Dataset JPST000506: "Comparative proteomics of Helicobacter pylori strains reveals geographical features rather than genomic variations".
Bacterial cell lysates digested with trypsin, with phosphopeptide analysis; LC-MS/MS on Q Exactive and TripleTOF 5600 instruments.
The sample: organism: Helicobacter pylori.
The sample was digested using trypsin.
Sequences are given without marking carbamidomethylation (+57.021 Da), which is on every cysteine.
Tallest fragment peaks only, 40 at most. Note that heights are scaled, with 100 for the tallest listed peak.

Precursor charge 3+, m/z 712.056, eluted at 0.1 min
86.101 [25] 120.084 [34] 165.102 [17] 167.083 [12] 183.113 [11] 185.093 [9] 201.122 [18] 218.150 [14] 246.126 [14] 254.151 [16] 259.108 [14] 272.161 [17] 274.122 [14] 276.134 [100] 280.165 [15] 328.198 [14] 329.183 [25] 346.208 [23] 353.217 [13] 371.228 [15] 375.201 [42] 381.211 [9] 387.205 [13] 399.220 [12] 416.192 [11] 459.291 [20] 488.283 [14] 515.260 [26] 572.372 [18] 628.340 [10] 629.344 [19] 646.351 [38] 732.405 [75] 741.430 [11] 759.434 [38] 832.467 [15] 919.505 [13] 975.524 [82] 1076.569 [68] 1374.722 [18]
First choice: FQVVSSLPSLTGSVCLLQAK (fairly high, 90%)
Mods: only the fixed ones
Monoisotopic mass: 2133.1504 Da
Intensity explained: 67%
Backbone bonds with an ion: 9 of 19
From protein: Thiol peroxidase (tpx, A0AB74KL39)
Taxon: Helicobacter pylori
Neutral mass: 2133.146 Da
Interpreted peaks:
| m/z | ion |
|---|---|
| 167.083 | int. PS-H2O |
| 185.093 | int. PS |
| 201.122 | y2-NH3 |
| 218.150 | y2 |
| 246.126 | int. CL-CO |
| 254.151 | int. LTG-H2O |
| 259.108 | b2-NH3 |
| 272.161 | int. LTG |
| 274.122 | int. CL |
| 276.134 | b2 |
| 328.198 | y3-H2O |
| 329.183 | y3-NH3 |
| 346.208 | y3 |
| 375.201 | b3 |
| 387.205 | int. CLL |
| 399.220 | int. PSLT |
| 459.291 | y4 |
| 515.260 | int. CLLQ |
| 572.372 | y5 |
| 732.405 | y6 |
| 975.524 | y9 |
| 1076.569 | y10 |